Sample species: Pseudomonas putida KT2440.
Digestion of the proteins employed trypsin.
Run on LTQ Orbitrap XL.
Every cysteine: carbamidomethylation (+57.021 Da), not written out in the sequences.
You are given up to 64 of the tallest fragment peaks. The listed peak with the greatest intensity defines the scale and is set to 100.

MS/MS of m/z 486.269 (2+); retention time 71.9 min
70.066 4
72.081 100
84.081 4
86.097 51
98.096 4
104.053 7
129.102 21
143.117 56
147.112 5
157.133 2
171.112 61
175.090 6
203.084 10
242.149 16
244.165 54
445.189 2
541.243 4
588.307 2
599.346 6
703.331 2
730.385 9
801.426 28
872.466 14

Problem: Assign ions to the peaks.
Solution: y1 +K 147.112; y2 +P 244.165; y6 599.346; y7 +M 730.385; y8 +A 801.426; y9 +A 872.466; b2 +VA 171.112; b3 +A 242.149; y1-H2O 129.102; b6-NH3 541.243; a2 143.117; internal AM-CO 175.090; internal AM 203.084; imm(P) 70.066; imm(V) 72.081; imm(K-NH3) 84.081; imm(L/I) 86.097; imm(M) 104.053

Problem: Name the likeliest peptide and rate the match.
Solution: VAAMNAGIPK, high

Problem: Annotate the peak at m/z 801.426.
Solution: At m/z 801.426: y8, corresponding to the last 8 residues (AMNAGIPK), charge 1+.